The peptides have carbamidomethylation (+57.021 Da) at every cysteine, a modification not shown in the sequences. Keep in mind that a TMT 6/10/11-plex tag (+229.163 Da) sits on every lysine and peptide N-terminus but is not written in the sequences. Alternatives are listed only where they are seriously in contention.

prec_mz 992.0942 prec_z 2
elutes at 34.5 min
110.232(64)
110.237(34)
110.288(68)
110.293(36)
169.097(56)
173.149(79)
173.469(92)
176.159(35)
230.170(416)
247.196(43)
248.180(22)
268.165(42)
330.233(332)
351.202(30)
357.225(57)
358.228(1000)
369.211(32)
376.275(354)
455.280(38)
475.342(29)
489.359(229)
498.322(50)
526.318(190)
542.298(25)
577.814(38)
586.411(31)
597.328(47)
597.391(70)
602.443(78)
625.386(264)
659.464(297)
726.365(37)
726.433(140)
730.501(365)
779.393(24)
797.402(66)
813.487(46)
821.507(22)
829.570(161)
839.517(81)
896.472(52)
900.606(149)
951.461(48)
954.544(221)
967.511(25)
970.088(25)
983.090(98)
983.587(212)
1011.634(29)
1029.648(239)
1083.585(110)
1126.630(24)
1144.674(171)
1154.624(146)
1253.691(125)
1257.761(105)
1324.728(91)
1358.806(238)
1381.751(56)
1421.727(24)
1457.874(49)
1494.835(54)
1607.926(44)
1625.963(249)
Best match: QPAVTLDEAVAGLLK
Confidence: secure
Alternatives: n/a
Molecular formula: C84[13C]8H157N19[15N]2O26; Calculated mass: 1982.1818 Da; Matched intensity: 87%; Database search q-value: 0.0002; Protein match: Diphosphomevalonate decarboxylase (CTHT_0020910, G0S3G3); Location: 348-362; Taxon: Chaetomium thermophilum; Order not shown by the fragments: none
Fragment matches: internal PA = 169.097; intact tag = 230.170; internal PAV = 268.165; a1 = 330.233; b1 = 358.228; internal PAVT = 369.211; y1 = 376.275; b2 = 455.280; y2 = 489.359; a3 = 498.322; b3 = 526.318; a4 = 597.391; y3 = 602.443; b4 = 625.386; y4 = 659.464; b5 = 726.433; y5 = 730.501; y14++ = 813.487; b6-H2O = 821.507; y6 = 829.570; b6 = 839.517; y7 = 900.606; b7 = 954.544; parent-H2O++ = 983.090; parent-NH3++ = 983.587; y8-H2O = 1011.634; y8 = 1029.648; b8 = 1083.585; a9 = 1126.630; y9 = 1144.674; b9 = 1154.624; b10 = 1253.691; y10 = 1257.761; b11 = 1324.728; y11 = 1358.806; b12 = 1381.751; y12 = 1457.874; b13 = 1494.835; b14 = 1607.926; y14 = 1625.963

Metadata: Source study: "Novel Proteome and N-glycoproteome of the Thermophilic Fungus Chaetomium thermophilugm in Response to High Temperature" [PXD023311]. Sample source (organism): Thermochaetoides thermophila. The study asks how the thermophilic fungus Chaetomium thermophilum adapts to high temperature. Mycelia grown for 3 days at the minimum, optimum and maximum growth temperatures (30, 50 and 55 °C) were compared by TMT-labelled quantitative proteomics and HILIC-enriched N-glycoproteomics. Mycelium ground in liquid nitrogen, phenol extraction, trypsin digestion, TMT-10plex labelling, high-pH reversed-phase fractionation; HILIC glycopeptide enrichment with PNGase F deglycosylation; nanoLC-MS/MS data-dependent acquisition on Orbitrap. Sample conditions: strain: CGMCC 3.17990; material: mycelium; medium: CCM medium; time: 3 days growth; temperature: 30, 50 and 55 °C mixed in one TMT set; fraction: 10. The digestion used trypsin. Data were collected with HCD fragmentation on Q Exactive Plus.